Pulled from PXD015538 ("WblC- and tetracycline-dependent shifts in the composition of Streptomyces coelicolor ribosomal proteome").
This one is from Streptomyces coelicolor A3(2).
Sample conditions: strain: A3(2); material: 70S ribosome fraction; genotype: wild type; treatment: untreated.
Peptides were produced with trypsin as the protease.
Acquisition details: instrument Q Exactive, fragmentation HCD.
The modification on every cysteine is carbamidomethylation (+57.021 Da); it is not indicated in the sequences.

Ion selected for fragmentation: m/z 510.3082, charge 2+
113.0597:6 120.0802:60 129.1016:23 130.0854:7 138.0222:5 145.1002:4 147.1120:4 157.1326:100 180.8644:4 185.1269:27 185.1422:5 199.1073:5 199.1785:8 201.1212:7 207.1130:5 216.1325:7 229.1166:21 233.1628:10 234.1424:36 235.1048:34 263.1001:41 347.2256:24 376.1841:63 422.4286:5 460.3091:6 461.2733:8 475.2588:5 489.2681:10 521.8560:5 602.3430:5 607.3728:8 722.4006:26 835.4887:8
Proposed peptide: ALLDFLLSK
Confidence: confident
Close rivals: -
PTMs: none | Precursor mass error: -4.3 ppm | Share of listed intensity explained: 88% | Bond coverage: 7 of 8 | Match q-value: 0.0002 | Protein's organism: Streptomyces coelicolor
Fragment matches:
ion	m/z
a2	157.1326
int(LDF)	376.1841
Imm-F	120.0802
int(DF)	263.1001
y2	234.1424
int(DF-CO)	235.1048
b2	185.1269
y6	722.4006
y3	347.2256
y1-H2O	129.1016
int(LD)	229.1166
int(LLDF)	489.2681
y7	835.4887
y5	607.3728
int(FLLS)	461.2733
y1-NH3	130.0854
y2-H2O	216.1325
int(LS)	201.1212
y4	460.3091
y1	147.1120